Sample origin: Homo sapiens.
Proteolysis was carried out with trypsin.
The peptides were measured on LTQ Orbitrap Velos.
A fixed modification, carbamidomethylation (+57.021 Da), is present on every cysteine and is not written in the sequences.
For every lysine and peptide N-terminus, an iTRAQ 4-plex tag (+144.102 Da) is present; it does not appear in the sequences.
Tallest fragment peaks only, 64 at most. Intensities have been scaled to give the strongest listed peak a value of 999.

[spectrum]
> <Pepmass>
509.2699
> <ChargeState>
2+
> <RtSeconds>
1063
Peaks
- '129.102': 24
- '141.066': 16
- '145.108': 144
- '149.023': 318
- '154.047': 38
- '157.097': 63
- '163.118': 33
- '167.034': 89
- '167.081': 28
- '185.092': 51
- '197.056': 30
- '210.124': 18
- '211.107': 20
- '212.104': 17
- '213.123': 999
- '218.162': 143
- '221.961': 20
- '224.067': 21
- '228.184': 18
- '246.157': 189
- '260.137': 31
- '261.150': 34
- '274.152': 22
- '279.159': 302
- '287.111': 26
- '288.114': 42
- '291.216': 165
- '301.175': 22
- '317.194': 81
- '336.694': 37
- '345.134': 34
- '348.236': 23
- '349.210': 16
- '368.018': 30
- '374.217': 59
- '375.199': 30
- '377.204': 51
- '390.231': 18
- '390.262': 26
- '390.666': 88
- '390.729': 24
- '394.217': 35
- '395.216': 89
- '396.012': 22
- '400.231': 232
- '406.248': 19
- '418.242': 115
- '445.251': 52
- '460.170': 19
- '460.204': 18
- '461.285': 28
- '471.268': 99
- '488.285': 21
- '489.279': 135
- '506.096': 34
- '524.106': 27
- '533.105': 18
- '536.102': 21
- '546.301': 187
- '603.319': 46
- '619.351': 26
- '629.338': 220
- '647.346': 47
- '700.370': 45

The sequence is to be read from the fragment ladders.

Given a precursor m/z of 509.2699 and a charge of 2+, the neutral mass equals 1016.525 Da.

The b ions, taken from the N-terminus, build up from a proton (1.007):
b1 246.157: +245.150 = T with the terminal +144.10
b2 317.194: +71.037 = A
b3 418.242: +101.048 = T
b4 489.279: +71.037 = A
b5 546.301: +57.022 = G
b6 647.346: +101.045 = T
Remainder from the last b ion to MH+ minus water: 352.18 = a gap, not read here

Combined: TATAGT<352.18>. These steps give only the mass of each gap.

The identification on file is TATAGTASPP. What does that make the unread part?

Gap 352.18 -> ASPP (352.175)
Its calculated mass is 1016.526 Da, and the precursor gives 1016.525.

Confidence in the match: near certain
Fragment matches:
145.108,intact tag
157.097,SP-CO internal
167.081,SP-H2O internal
185.092,SP internal
213.123,y2
218.162,a1
246.157,b1
317.194,b2
400.231,b3-H2O
418.242,b3
461.285,a4
471.268,b4-H2O
489.279,b4
546.301,b5
619.351,a6
629.338,b6-H2O
647.346,b6
700.370,b7-H2O